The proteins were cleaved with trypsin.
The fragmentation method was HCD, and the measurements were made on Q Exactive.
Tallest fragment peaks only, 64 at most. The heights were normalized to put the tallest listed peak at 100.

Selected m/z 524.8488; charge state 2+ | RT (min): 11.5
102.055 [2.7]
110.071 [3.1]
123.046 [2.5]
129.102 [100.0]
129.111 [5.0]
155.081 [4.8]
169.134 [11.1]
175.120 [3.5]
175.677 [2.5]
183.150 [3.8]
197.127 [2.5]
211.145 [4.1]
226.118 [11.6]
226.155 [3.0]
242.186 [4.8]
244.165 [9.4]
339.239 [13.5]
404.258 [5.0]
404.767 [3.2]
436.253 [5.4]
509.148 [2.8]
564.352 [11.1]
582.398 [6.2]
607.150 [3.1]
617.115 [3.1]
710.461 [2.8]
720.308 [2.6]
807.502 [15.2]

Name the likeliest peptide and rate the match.
LKPGAPLKPK, 99%

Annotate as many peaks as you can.
129.102 (y1-18), 807.502 (y8), 339.239 (b3), 226.118 (internal PGA), 564.352 (b6), 244.165 (y2), 582.398 (y5), 436.253 (internal PGAPL), 404.258 (y8(2+)), 242.186 (b2), 226.155 (y2-18), 710.461 (y7)

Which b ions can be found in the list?
b2, b3 and b6.

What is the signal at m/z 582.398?
At m/z 582.398 the ion is y5, which denotes the last 5 residues (PLKPK), charge 1+.

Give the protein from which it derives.
Filamin-B (FLNB, O75369), residues 242 to 251.